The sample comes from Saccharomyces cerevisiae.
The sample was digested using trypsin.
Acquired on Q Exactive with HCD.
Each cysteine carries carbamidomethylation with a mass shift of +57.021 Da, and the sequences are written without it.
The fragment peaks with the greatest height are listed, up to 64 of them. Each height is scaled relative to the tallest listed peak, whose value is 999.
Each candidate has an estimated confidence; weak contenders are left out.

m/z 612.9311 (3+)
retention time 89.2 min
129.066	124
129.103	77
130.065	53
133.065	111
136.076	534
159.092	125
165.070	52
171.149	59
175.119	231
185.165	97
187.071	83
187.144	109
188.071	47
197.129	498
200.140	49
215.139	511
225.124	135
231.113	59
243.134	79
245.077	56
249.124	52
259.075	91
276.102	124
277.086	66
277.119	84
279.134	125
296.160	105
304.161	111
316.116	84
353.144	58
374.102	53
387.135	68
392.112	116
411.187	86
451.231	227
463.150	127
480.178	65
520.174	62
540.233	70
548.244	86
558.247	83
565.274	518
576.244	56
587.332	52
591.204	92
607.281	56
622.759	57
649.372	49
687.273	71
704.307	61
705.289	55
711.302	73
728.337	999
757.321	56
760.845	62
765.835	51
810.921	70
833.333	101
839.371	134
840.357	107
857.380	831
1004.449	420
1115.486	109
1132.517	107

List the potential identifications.
EIADEM[Oxidation]QFEYNFER
Chance of being right: 99%
Alternative assignments: none in contention

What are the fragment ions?
| m/z | ion |
|---|---|
| 728.337 | y_5 |
| 857.380 | y_6 |
| 136.076 | imm. Y |
| 565.274 | y_4 |
| 215.139 | a_2 |
| 1004.449 | y_7 |
| 175.119 | y_1 |
| 451.231 | y_3 |
| 225.124 | b_2-H2O |
| 839.371 | y_6-H2O |
| 463.150 | int. ADEM[Oxidation] |
| 276.102 | int. M[Oxidation]Q |
| 392.112 | int. DEM[Oxidation] |
| 304.161 | y_2 |
| 1115.486 | y_8-NH3 |
| 1132.517 | y_8 |
| 840.357 | y_6-NH3 |
| 296.160 | b_3-H2O |
| 833.333 | b_7 |
| 259.075 | int. EM[Oxidation]-H2O |
| 411.187 | b_4-H2O |
| 548.244 | y_4-NH3 |
| 277.119 | int. FE |
| 316.116 | int. ADE |
| 187.071 | int. AD |
| 243.134 | b_2 |
| 687.273 | b_6-H2O |
| 540.233 | b_5-H2O |
| 277.086 | int. EM[Oxidation] |
| 520.174 | int. DEM[Oxidation]Q |
| 245.077 | int. DE |
| 374.102 | int. DEM[Oxidation]-H2O |
| 249.124 | int. FE-CO |

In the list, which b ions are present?
b2 and b7.

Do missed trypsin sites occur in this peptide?
Zero missed sites.